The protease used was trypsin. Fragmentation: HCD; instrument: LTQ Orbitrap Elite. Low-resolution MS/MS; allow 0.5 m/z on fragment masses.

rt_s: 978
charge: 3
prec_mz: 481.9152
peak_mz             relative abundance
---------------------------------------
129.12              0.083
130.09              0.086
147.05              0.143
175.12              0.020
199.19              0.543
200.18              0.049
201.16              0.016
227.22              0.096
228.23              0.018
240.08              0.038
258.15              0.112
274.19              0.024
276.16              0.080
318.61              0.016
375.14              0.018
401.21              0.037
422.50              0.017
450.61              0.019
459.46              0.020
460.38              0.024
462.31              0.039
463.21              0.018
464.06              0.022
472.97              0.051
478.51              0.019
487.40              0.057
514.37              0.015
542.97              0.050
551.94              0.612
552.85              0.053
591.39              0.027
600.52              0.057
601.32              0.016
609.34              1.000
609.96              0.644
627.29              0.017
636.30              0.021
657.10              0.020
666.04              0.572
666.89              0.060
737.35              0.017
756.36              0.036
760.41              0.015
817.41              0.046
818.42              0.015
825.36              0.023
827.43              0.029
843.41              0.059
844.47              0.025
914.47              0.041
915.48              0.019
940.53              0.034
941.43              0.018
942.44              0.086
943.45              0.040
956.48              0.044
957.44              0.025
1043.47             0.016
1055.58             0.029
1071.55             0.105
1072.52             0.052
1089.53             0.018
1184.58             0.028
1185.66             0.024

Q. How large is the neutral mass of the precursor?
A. That works out to 1442.724 Da: (m/z − 1.00728) × 3.

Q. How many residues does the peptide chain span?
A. Residue count: 12.

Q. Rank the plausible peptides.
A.
#1 LIDERPEESVEK - 99%

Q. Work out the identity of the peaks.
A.
- y1-H2O, 129.12
- y1-NH3, 130.09
- y1, 147.05
- a2, 199.19
- b2, 227.22
- y2-H2O, 258.15
- y2, 276.16
- y4, 462.31
- y8++, 487.40
- y9++, 551.94
- y5, 591.39
- y10++, 609.34
- y11++, 666.04
- y7, 817.41
- y7 M+1, 818.42
- y8-NH3, 956.48
- y8-NH3 M+1, 957.44

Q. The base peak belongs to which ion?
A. m/z 609.34 is labelled y10++, which refers to the last 10 residues (DERPEESVEK), charge 2+.